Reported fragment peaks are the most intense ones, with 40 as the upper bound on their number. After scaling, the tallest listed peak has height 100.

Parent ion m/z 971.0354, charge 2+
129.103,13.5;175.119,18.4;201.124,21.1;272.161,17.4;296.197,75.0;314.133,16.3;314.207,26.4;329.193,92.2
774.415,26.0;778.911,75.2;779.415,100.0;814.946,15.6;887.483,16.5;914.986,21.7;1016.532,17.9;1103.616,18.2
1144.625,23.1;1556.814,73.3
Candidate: ISLAPTDVKELSTKEPGR [high, 99%]
PTMs: none
Elemental formula: C84H145N23O29
Intensity explained: 90%
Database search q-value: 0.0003
Source protein: Ataxin-2-like protein (ATXN2L, Q8WWM7)
Species: Homo sapiens
Neutral mass: 1940.056 Da
Peak assignments: 175.119 y1 +R, 329.193 y3 +PG, 774.415 y7, 887.483 y8 +L, 1016.532 y9 +E, 1144.625 y10 +K, 1556.814 y14, 778.911 y14++, 201.124 b2 +IS, 314.207 b3 +L, 296.197 b3-H2O, 779.415 b8-H2O, 272.161 internal SLA, 314.133 internal PTD

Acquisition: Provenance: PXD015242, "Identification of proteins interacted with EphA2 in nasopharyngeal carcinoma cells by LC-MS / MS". Organism(s): Homo sapiens. The sample: strain: 5-8F nasopharyngeal carcinoma cell line; material: cell lysate; health: nasopharyngeal carcinoma; extract: anti-EphA2 co-immunoprecipitate, SDS-PAGE in-gel tryptic digest. Protease for the digest: trypsin. Instrument: Q Exactive, HCD.